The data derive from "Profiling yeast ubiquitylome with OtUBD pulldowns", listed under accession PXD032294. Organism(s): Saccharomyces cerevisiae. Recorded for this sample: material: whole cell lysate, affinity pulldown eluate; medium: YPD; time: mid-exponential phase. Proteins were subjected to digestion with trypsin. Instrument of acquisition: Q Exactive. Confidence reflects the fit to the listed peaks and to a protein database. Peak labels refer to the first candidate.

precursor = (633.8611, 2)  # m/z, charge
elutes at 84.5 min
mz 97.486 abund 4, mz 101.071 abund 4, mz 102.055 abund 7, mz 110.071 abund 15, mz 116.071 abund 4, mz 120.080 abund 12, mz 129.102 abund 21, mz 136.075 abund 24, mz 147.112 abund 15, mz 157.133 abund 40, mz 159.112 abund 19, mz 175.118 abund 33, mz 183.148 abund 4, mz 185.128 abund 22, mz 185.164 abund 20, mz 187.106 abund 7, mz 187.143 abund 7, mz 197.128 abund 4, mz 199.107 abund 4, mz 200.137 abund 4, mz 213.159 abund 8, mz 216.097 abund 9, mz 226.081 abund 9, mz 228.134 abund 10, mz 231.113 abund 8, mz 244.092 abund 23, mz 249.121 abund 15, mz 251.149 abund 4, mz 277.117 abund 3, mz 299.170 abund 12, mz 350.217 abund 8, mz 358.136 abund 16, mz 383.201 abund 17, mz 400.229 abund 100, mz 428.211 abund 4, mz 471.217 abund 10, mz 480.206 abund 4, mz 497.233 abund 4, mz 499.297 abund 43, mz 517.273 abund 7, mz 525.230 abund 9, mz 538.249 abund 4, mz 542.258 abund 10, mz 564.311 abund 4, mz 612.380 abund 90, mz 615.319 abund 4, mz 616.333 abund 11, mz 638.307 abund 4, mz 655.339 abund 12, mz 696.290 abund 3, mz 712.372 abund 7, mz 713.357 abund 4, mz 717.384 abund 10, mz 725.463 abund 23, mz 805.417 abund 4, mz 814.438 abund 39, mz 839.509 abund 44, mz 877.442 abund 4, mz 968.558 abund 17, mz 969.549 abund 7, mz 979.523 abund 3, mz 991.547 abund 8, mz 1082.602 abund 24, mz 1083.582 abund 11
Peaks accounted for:
175.118 → y1
400.229 → y3
499.297 → y4
612.380 → y5
725.463 → y6
839.509 → y7
968.558 → y8
185.128 → b2
299.170 → b3
428.211 → b4
542.258 → b5
655.339 → b6
383.201 → y3-NH3
525.230 → b5-NH3
638.307 → b6-NH3
157.133 → a2
185.164 → internal-IV-CO
197.128 → internal-VP
200.137 → internal-IN-CO
213.159 → internal-IV
216.097 → internal-NE-CO
226.081 → internal-NE-H2O
228.134 → internal-IN
244.092 → internal-NE
358.136 → internal-NEN
471.217 → internal-INEN
101.071 → imm. Q
102.055 → imm. E
What it could be:
  AINENIIVPQR (99%)
Mods: none
Formula: C55H95N17O17
Calculated mass: 1265.7092 Da
Error: -1.2 ppm
Explained intensity: 64%
Bonds covered: 8 of 10
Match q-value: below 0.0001
Taxon: Saccharomyces cerevisiae
Observed mass: 1265.708 Da
Order not shown by the fragments: A1-I2, P9-Q10